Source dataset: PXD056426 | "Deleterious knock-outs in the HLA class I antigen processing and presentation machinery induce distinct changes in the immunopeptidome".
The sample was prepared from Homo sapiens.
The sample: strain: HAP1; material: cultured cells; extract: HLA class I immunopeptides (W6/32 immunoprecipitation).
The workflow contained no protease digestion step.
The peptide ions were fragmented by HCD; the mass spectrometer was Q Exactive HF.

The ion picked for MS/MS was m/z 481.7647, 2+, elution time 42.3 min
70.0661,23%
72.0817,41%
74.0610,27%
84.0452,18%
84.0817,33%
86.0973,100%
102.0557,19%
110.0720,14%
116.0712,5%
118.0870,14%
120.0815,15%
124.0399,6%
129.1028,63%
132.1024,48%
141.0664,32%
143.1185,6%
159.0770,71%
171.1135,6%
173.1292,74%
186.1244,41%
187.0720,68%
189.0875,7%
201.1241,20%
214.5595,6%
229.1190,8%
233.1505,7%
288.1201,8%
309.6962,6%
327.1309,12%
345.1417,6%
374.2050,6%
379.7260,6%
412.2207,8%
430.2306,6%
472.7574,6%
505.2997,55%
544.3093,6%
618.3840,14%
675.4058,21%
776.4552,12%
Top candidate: GETGLGKSTL, toss-up; alternatively GETGIGKSTL, toss-up
These differ only by I and L, which have the same mass.
Observed mass: 961.515 Da
Interpreted peaks, taking the likeliest candidate:
- y1, 132.1024
- y2, 233.1505
- y5, 505.2997
- y6, 618.3840
- y6(2+), 309.6962
- y7, 675.4058
- y8, 776.4552
- b2, 187.0720
- b3, 288.1201
- b4, 345.1417
- y8-H2O(2+), 379.7260
- b4-H2O, 327.1309
- a2, 159.0770
- p-H2O(2+), 472.7574
- internal GL-CO, 143.1185
- internal GL, 171.1135
- internal GK, 186.1244
- internal ST, 189.0875
- internal GKST, 374.2050
- imm T, 74.0610
- imm E-H2O, 84.0452
- imm K-NH3, 84.0817
- imm L/I, 86.0973
- imm E, 102.0557